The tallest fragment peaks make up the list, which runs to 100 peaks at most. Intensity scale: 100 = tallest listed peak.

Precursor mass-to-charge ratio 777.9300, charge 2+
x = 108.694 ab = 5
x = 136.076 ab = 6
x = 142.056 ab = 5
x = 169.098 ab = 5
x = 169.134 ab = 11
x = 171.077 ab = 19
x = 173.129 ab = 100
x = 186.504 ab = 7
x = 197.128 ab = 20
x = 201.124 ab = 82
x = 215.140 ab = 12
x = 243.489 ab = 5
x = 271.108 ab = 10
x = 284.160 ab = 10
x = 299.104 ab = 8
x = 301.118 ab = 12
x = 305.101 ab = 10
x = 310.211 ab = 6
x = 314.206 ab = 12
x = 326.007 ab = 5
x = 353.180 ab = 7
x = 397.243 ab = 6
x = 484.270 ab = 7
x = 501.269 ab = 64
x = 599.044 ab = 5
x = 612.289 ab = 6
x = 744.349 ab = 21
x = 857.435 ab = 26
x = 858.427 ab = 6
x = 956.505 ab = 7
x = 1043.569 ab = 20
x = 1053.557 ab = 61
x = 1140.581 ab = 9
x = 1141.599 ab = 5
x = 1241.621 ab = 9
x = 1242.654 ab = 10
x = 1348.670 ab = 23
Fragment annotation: 501.269 [y5] | 744.349 [y7 +NE] | 857.435 [y8 +L] | 956.505 [y9 +V] | 1053.557 [y10 +P] | 1140.581 [y11 +S] | 1241.621 [y12 +T] | 201.124 [b2 +SI] | 314.206 [b3 +L] | 612.289 [y6-H2O] | 397.243 [b4-H2O] | 484.270 [b5-H2O] | 173.129 [a2] | 169.098 [int PA] | 169.134 [int PV-CO] | 197.128 [int PV] | 215.140 [int LT] | 284.160 [int SPV] | 310.211 [int PVL]
Proposed sequence: SILTSPVLNEPAADK [0.90]
Modified residues: none
Monoisotopic mass: 1553.8301 Da
Mass error: +9.9 ppm
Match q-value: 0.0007
Protein's organism: Sordaria macrospora
Order not shown by the fragments: S1-I2, N9-E10, P11-K15

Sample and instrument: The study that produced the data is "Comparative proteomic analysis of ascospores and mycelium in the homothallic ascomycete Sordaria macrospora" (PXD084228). Sample: Sordaria macrospora. Conditions of this sample: genotype: wild type; medium: SWG medium. Proteolysis: trypsin. Instrument used: Q Exactive HF. Fragmentation used: HCD.